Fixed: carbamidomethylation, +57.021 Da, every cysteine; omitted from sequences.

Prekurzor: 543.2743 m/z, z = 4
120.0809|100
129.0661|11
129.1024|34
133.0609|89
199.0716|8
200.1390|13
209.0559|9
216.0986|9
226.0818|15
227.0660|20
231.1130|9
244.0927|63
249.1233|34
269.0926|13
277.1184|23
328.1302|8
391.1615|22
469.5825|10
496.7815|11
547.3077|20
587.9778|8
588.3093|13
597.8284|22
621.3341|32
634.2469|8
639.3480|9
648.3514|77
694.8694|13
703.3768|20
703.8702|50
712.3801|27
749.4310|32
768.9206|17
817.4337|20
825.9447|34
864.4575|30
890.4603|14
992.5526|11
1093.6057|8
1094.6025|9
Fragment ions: 621.3341 y5, 749.4310 y6, 864.4575 y7, 992.5526 y8, 496.7815 y8^2+, 1093.6057 y9, 547.3077 y9^2+, 597.8284 y10^2+, 648.3514 y11^2+, 712.3801 y12^2+, 768.9206 y13^2+, 825.9447 y14^2+, 890.4603 y15^2+, 244.0927 b2, 391.1615 b3, 634.2469 b5, 639.3480 y11-H2O^2+, 703.3768 y12-H2O^2+, 703.8702 y12-NH3^2+, 817.4337 y14-NH3^2+, 226.0818 b2-H2O, 227.0660 b2-NH3, 216.0986 a2, 249.1233 FE-CO internal, 277.1184 FE internal, 120.0809 immonium F, 1094.6025 y9 isotope
First choice: DQFENLQTTTKDKGERLF
Estimated confidence: near certain, 99%
Calculated mass: 2169.0702 Da; Mass error: -1.0 ppm; Explained intensity: 75%; Cleavages seen: 12 of 17; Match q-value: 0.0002

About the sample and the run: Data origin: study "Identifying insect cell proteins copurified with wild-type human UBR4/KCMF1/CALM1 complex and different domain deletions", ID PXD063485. Sample: Trichoplusia ni. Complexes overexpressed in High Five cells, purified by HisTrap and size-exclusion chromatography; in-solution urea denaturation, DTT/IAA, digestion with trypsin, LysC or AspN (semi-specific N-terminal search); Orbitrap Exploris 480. Experimental condition: strain: High Five cells; material: purified recombinant human UBR4/KCMF1/CALM1 complex with copurified insect proteins; extract: HisTrap affinity and size-exclusion purification. For digestion, Asp-N was used. MS2 spectra: HCD, acquired on Orbitrap Exploris 480.